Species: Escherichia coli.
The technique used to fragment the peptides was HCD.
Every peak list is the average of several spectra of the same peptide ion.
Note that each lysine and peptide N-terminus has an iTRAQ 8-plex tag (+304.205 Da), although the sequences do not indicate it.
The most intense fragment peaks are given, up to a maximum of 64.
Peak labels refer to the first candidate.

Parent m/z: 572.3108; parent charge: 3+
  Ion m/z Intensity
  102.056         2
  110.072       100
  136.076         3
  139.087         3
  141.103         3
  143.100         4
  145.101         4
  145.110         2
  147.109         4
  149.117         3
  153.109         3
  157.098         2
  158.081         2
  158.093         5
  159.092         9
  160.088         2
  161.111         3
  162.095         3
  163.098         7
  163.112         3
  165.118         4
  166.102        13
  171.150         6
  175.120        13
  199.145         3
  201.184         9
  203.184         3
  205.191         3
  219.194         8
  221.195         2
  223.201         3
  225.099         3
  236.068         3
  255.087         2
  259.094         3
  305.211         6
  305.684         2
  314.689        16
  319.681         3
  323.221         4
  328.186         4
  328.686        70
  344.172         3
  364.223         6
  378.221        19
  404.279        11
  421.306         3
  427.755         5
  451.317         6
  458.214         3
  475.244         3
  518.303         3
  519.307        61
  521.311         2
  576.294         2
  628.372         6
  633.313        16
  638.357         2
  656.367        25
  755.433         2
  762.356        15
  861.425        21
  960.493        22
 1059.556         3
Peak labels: 175.120 = y1 +R | 475.244 = y4 +GGW | 576.294 = y5 +T | 633.313 = y6 +G | 762.356 = y7 +E | 861.425 = y8 +V | 960.493 = y9 +V | 1059.556 = y10 +V | 404.279 = b1 +V | 519.307 = b2 +D | 656.367 = b3 +H | 328.686 = b3^2 | 755.433 = b4 +V | 378.221 = b4^2 | 427.755 = b5^2 +V | 158.093 = y1-NH3 | 344.172 = y2-NH3 | 458.214 = y4-NH3 | 638.357 = b3-H2O | 319.681 = b3-H2O^2 | 628.372 = a3 | 171.150 = int(VV-CO) | 199.145 = int(VV) | 328.186 = int(VVE) | 102.056 = imm(E) | 110.072 = imm(H) | 159.092 = imm(W) | 305.211 = intact tag
Possible identities:
* VDHVVVEGTGGWR | secure
PTMs: only the fixed ones
Monoisotopic mass: 1713.9105 Da
Share of listed intensity explained: 75%
Order not shown by the fragments: G10-W12